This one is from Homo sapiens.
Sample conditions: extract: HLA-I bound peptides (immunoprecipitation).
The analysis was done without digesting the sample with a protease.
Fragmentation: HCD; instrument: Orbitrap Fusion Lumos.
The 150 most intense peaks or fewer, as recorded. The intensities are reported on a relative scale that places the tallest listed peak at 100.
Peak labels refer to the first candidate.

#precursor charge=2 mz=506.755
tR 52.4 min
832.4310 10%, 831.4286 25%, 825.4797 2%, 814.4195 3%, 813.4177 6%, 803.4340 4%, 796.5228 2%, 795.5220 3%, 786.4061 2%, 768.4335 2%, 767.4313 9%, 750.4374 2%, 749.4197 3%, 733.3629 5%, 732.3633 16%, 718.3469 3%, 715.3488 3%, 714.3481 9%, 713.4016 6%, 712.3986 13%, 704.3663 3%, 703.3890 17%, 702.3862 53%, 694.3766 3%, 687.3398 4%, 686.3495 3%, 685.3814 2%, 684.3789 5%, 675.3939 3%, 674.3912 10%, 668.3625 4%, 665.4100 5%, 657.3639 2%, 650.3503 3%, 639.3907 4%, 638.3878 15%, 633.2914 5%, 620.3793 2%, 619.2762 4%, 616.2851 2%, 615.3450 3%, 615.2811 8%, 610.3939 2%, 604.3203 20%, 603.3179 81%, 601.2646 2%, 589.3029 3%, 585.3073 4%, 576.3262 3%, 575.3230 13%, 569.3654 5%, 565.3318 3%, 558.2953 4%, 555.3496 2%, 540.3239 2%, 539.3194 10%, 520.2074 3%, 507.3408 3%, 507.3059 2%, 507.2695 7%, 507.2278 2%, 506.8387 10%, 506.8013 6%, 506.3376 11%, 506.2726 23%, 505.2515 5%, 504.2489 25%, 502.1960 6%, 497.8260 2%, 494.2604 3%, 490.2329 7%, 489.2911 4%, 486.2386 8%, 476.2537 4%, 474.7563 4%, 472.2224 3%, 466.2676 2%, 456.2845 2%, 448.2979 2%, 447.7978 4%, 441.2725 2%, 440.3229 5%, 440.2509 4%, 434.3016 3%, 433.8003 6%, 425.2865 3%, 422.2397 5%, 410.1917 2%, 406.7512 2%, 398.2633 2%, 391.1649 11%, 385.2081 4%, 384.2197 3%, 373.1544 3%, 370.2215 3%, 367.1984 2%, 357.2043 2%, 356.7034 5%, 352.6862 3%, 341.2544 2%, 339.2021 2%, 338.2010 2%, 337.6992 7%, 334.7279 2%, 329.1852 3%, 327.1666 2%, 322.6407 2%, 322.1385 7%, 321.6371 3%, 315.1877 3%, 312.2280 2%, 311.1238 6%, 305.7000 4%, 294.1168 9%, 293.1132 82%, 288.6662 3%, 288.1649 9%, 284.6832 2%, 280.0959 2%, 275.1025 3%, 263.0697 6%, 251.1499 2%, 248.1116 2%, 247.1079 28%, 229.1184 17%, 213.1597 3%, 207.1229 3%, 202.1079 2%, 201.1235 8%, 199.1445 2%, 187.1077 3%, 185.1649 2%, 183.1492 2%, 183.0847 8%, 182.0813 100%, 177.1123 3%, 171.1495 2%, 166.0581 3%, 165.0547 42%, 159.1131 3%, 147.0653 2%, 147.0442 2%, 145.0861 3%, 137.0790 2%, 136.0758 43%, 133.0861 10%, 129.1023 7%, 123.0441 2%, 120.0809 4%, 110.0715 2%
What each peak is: [(136.08, "imm. Y"), (137.08, "imm. Y M+1"), (171.15, "int(VV-28)"), (182.08, "y1"), (183.08, "y1 M+1"), (185.16, "int(LV-28)"), (199.14, "int(VV)"), (201.12, "int(VE-28)"), (213.16, "int(LV)"), (229.12, "int(VE)"), (263.07, "b2"), (293.11, "y2-18"), (294.12, "y2-18 M+1"), (311.12, "y2"), (312.23, "int(LVV)"), (327.17, "b3-64"), (341.25, "int(KLV)"), (373.15, "b3-18"), (391.16, "b3"), (410.19, "y3"), (440.25, "b4-64"), (440.32, "int(KLVV)"), (441.27, "int(LVVE)"), (456.28, "int(DKLV)"), (474.76, "precursor-64^2"), (476.25, "a4"), (486.24, "b4-18"), (504.25, "b4"), (505.25, "b4 M+1"), (539.32, "b5-64"), (540.32, "b5-64 M+1"), (575.32, "a5"), (576.33, "a5 M+1"), (585.31, "b5-18"), (603.32, "b5"), (604.32, "b5 M+1"), (638.39, "b6-64"), (639.39, "b6-64 M+1"), (674.39, "a6"), (675.39, "a6 M+1"), (684.38, "b6-18"), (685.38, "b6-18 M+1"), (702.39, "b6"), (703.39, "b6 M+1"), (750.44, "y6"), (767.43, "b7-64"), (768.43, "b7-64 M+1"), (803.43, "a7"), (813.42, "b7-18"), (814.42, "b7-18 M+1"), (831.43, "b7"), (832.43, "b7 M+1")]
Candidate peptides:
1. M(+15.99)DKLVVEY, 99%
Formula: C45H73N9O15S
Calculated mass: 1011.4947 Da
Explained intensity: 60%
Bond coverage: 6 of 7
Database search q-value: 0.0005
Stretches of unproven order: M1-D2